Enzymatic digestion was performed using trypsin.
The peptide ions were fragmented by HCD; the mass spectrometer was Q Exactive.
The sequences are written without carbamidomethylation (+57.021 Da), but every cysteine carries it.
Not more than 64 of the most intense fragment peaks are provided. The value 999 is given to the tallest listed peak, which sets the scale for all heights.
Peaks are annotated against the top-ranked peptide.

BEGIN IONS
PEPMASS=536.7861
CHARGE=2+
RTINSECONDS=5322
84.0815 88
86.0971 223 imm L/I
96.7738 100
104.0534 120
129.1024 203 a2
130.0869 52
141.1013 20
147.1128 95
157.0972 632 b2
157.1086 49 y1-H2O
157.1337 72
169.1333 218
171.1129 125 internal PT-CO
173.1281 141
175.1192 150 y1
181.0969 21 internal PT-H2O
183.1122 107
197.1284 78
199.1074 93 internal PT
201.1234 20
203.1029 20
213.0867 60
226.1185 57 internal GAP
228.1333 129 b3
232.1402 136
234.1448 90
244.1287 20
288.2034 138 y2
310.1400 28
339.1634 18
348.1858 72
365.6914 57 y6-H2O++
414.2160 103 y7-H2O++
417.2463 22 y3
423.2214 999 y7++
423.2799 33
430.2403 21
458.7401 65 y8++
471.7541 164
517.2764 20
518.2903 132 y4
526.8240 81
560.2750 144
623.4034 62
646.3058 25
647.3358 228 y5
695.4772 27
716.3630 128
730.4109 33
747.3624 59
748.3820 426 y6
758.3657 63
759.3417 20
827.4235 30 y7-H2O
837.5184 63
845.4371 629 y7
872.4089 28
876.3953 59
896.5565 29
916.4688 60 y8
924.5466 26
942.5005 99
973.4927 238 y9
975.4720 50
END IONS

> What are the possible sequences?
{"VGAPTETELR": "secure, 99%"}

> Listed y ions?
y1, y2, y3, y4, y5, y6, y7, y8 and y9.

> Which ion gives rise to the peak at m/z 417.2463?
The peak at m/z 417.2463 belongs to y3, i.e. the last 3 residues (ELR), charge 1+.

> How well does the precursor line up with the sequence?
m/z calculated: 536.7853. Resulting error: +1.5 ppm.